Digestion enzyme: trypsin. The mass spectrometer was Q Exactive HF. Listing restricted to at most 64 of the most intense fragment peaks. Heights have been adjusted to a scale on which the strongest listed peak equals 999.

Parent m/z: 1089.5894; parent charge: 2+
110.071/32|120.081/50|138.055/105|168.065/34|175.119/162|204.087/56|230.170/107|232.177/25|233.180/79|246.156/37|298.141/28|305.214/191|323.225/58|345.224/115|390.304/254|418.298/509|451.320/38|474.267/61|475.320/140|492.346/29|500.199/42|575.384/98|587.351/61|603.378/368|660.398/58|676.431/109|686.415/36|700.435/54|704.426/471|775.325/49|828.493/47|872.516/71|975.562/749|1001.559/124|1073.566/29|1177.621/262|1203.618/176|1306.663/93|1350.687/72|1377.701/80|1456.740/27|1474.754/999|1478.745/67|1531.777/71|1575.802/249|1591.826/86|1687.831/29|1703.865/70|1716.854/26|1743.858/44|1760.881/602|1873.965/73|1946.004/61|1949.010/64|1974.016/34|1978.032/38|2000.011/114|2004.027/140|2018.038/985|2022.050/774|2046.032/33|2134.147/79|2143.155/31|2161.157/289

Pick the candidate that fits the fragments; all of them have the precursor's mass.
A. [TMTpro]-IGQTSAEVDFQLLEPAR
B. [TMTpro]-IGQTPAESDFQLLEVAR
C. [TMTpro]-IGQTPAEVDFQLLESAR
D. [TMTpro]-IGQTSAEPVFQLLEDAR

Answer: B
b and y ions matched: 11 for A, 25 for B, 16 for C and 11 for D.

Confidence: 99%
Identified fragments: {"y13": 1474.754, "y8": 975.562, "y16": 1760.881, "b1": 418.298, "b4": 704.426, "b3": 603.378, "y10": 1177.621, "a1": 390.304, "y14": 1575.802, "tag ion": 305.214, "b9": 1203.618, "y1": 175.119, "b2": 475.320, "b7": 1001.559, "y3": 345.224, "a4": 676.431, "a3": 575.384, "y11": 1306.663, "b12": 1591.826, "y12": 1377.701, "b10": 1350.687, "b6": 872.516, "y15": 1703.865, "b11": 1478.745, "y4": 474.267, "y5": 587.351, "y6": 700.435, "Imm-F": 120.081, "y7": 828.493, "y16-NH3": 1743.858, "internal PAESD": 500.199, "y2": 246.156, "b4-H2O": 686.415, "y9-NH3": 1073.566, "internal PAE": 298.141, "y13-H2O": 1456.740}